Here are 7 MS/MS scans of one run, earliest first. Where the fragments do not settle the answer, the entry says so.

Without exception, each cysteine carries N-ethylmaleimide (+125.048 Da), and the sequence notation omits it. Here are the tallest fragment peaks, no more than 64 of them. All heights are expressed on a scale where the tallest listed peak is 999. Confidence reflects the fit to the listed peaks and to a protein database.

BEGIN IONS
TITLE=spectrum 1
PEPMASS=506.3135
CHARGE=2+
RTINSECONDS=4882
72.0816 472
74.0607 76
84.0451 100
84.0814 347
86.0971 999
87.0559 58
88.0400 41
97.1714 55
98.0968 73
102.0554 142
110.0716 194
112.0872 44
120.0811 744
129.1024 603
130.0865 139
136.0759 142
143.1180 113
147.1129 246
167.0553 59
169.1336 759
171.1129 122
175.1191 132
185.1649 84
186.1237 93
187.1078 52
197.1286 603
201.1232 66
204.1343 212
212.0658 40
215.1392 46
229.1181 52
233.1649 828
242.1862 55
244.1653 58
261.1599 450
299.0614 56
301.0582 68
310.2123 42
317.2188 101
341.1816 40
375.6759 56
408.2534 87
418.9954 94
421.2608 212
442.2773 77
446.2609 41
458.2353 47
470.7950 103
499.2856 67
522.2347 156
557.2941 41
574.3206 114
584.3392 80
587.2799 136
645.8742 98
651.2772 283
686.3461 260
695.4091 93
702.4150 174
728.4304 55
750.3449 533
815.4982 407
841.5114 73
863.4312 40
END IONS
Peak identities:
147.1129 y1+
204.1343 y2+
317.2188 y3+
446.2609 y4+
574.3206 y5+
702.4150 y6+
815.4982 y7+
408.2534 y7++
197.1286 b2+
310.2123 b3+
695.4091 b6+
129.1024 y1-H2O+
130.0865 y1-NH3+
186.1237 y2-H2O+
187.1078 y2-NH3+
557.2941 y5-NH3+
169.1336 a2+
499.2856 IKQE internal
72.0816 imm(V)
84.0451 imm(E-H2O)
84.0814 imm(K-NH3)
86.0971 imm(L/I)
102.0554 imm(E)
Best hit: [+26.0157]-AVIKQELGK
Match confidence: 0.55

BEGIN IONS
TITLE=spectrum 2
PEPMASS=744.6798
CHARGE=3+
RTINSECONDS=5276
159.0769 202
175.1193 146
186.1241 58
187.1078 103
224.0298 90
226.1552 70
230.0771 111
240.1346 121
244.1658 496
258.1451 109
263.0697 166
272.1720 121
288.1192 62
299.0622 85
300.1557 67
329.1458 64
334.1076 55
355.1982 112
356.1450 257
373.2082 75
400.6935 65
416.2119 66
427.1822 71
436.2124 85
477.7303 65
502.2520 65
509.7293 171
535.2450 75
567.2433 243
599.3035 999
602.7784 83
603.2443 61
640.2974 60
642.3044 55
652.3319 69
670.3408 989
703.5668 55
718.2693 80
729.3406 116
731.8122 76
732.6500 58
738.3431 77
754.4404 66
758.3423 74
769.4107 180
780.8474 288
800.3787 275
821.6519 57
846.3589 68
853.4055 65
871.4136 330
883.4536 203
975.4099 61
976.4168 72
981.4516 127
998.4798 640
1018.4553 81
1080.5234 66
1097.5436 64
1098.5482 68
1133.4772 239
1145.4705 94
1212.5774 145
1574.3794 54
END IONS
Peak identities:
244.1658 y2+
373.2082 y3+
187.1078 y3++
502.2520 y4+
599.3035 y5+
300.1557 y5++
670.3408 y6+
769.4107 y7+
883.4536 y8+
998.4798 y9+
1097.5436 y10+
1212.5774 y11+
159.0769 b2+
288.1192 b3+
416.2119 b4+
729.3406 b7+
800.3787 b8+
400.6935 b8++
871.4136 b9+
436.2124 b9++
1018.4553 b10+
509.7293 b10++
1133.4772 b11+
567.2433 b11++
780.8474 b15++
226.1552 y2-H2O+
355.1982 y3-H2O+
652.3319 y6-H2O+
981.4516 y9-NH3+
1080.5234 y10-NH3+
853.4055 b9-H2O+
738.3431 parent-NH3+++
230.0771 DN internal
240.1346 EK-H2O internal
258.1451 EK internal
263.0697 M[+15.9949]D internal
329.1458 VDN internal
334.1076 AM[+15.9949]D internal
356.1450 PEE internal
427.1822 APEE internal
603.2443 PTDAAM[+15.9949] internal
1098.5482 y10+ isotope
Best hit: SAEKPTDAAM[+15.9949]DVDNVAPEEPK with an M+2 precursor
Match confidence: 0.99

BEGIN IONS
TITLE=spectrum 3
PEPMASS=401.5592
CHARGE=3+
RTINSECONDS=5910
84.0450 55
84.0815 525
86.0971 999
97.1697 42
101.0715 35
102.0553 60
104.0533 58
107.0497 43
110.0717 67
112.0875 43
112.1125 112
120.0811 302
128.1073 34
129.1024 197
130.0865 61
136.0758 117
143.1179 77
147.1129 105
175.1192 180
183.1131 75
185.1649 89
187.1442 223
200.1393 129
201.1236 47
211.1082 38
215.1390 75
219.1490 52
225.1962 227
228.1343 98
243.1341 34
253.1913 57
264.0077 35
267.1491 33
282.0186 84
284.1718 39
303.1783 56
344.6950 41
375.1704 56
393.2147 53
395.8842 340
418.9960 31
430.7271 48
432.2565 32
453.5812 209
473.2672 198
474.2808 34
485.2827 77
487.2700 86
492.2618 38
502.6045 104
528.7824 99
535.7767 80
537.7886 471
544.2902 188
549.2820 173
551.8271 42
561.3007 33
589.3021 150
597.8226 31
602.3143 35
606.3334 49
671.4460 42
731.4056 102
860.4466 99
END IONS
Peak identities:
175.1192 y1+
432.2565 y3+
561.3007 y4+
731.4056 y6+
860.4466 y7+
430.7271 y7++
487.2700 y8++
544.2902 y9++
228.1343 b2+
535.7767 y9-NH3++
211.1082 b2-NH3+
200.1393 a2+
84.0450 imm(E-H2O)
84.0815 imm(K-NH3)
86.0971 imm(L/I)
102.0553 imm(E)
112.0875 imm(R-NH3)
Best hit: INLEGLEKER with an M+2 precursor
Match confidence: 0.99

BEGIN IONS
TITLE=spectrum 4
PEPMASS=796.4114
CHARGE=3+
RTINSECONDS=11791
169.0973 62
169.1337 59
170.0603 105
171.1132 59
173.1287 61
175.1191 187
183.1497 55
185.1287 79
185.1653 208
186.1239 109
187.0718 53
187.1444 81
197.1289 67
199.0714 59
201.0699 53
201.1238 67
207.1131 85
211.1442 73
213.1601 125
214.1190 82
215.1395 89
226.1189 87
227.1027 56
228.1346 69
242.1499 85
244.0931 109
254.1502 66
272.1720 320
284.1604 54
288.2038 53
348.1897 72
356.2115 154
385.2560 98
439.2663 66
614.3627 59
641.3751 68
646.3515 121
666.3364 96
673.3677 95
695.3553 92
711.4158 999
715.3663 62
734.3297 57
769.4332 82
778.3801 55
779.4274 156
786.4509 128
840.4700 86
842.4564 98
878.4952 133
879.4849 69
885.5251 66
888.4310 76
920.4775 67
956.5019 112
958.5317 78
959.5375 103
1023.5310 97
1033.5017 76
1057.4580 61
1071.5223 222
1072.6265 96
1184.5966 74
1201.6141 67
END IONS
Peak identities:
175.1191 y1+
272.1720 y2+
385.2560 y3+
614.3627 y5+
711.4158 y6+
356.2115 y6++
842.4564 y7+
956.5019 y8+
1071.5223 y9+
673.3677 b7+
786.4509 b8+
885.5251 b9+
207.1131 a2+
173.1287 SI-CO internal
183.1497 LP-CO internal
185.1653 VL-CO internal
186.1239 KG internal
201.1238 SI internal
211.1442 LP internal
213.1601 VL internal
242.1499 QL internal
254.1502 PGV internal
Best hit: SFKGPGVLVCSIDNMPTQLPR with an M+3 precursor
Match confidence: 0.99

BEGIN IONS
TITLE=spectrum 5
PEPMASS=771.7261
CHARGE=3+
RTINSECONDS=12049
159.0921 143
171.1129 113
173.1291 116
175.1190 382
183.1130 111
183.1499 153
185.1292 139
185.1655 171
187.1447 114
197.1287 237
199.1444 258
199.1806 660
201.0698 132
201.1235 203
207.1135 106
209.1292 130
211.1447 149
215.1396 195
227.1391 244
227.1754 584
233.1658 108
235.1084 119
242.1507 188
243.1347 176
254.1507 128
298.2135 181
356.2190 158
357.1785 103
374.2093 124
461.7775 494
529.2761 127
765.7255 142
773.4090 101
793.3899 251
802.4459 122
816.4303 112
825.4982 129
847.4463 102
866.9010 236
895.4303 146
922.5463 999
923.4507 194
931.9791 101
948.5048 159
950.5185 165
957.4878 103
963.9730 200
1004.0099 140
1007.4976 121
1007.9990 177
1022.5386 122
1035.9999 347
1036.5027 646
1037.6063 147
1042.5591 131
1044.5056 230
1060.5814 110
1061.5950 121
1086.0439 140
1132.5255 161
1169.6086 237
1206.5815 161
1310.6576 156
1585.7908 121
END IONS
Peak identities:
950.5185 y8+
1310.6576 y12+
1585.7908 y14+
793.3899 y14++
963.9730 y18++
1007.4976 y19++
1035.9999 y20++
242.1507 b3+
1206.5815 y11-NH3+
931.9791 y18-CH4SO++
1004.0099 y20-CH4SO++
1007.9990 y19++ isotope
1036.5027 y20++ isotope
Best hit: AAVGSGGNIFQSASDAVM[+15.9949]QMVKK with an M+1 precursor
Match confidence: 0.40
Lower-ranked matches: AAVGSGGNIFQSASDAVMQM[+15.9949]VKK with an M+1 precursor (0.25)
The fragments leave the site open.

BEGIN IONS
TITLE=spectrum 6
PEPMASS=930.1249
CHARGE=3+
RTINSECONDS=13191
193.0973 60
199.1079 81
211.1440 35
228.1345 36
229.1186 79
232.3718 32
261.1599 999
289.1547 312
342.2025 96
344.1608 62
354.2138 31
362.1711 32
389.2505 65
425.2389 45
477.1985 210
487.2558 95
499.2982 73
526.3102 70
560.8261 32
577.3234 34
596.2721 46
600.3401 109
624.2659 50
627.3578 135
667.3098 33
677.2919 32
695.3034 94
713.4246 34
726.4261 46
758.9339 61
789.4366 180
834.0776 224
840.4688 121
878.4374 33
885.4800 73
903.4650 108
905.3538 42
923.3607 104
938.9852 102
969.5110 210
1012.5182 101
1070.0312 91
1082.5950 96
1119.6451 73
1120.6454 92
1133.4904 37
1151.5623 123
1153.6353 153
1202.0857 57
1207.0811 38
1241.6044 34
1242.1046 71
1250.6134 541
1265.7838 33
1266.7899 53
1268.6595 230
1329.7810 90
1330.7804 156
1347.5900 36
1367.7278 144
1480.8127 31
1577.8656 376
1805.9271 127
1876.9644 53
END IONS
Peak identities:
389.2505 y3+
526.3102 y4+
627.3578 y5+
726.4261 y6+
840.4688 y7+
969.5110 y8+
1082.5950 y9+
1153.6353 y10+
577.3234 y10++
1268.6595 y11+
1367.7278 y12+
1480.8127 y13+
1577.8656 y14+
789.4366 y14++
1805.9271 y15+
903.4650 y15++
1876.9644 y16+
938.9852 y16++
1012.5182 y17++
1070.0312 y18++
1151.5623 y19++
1202.0857 y20++
1250.6134 y21++
834.0776 y21+++
289.1547 b2+
487.2558 b4+
1241.6044 y21-H2O++
261.1599 a2+
199.1079 PT internal
211.1440 PI internal
344.1608 YPT-H2O internal
362.1711 YPT internal
425.2389 PIVD internal
477.1985 PTYD internal
624.2659 PTYDF internal
695.3034 PTYDFA internal
1242.1046 y21-H2O++ isotope
Best hit: [+26.0157]-VYPTYDFACPIVDAIENVTHTLR
Match confidence: 0.75

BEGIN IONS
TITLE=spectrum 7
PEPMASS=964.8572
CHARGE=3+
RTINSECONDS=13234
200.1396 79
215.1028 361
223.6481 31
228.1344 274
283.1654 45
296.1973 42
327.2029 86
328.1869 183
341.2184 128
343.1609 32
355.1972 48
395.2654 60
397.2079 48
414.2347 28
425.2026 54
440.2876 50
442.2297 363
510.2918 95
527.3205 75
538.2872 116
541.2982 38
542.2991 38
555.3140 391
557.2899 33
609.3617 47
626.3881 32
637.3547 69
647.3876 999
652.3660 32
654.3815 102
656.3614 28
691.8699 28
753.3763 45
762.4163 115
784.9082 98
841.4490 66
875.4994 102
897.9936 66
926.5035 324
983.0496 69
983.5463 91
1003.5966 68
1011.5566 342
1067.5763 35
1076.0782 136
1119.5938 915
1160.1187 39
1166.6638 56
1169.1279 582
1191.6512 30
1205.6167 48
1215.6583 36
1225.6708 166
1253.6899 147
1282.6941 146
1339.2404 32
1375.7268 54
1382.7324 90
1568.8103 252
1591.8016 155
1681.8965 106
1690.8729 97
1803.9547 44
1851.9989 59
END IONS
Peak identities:
647.3876 y5+
762.4163 y6+
875.4994 y7+
1003.5966 y8+
1166.6638 y9+
1253.6899 y10+
1382.7324 y11+
691.8699 y11++
1568.8103 y12+
784.9082 y12++
1681.8965 y13+
841.4490 y13++
897.9936 y14++
1851.9989 y15+
926.5035 y15++
983.0496 y16++
1011.5566 y17++
1076.0782 y18++
1119.5938 y19++
1169.1279 y20++
1225.6708 y21++
1282.6941 y22++
1339.2404 y23++
215.1028 b2+
328.1869 b3+
442.2297 b4+
555.3140 b5+
654.3815 b6+
1160.1187 y20-H2O++
425.2026 b4-NH3+
538.2872 b5-NH3+
637.3547 b6-NH3+
414.2347 a4+
527.3205 a5+
626.3881 a6+
200.1396 LN-CO internal
228.1344 LN internal
327.2029 VLN internal
341.2184 LNL internal
440.2876 VLNL internal
542.2991 LIWE internal
983.5463 y16++ isotope
Best hit: DVLNLVSEGIGLIWESYKLDPYVIR with an M+1 precursor
Match confidence: 0.99

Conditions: Origin (species): Drosophila melanogaster. Sample details: strain: S2R+; material: cells; genotype: control knockdown (lacZ dsRNA). The peptides come from proteins digested with trypsin. MS/MS on Q Exactive Plus, fragmentation by HCD.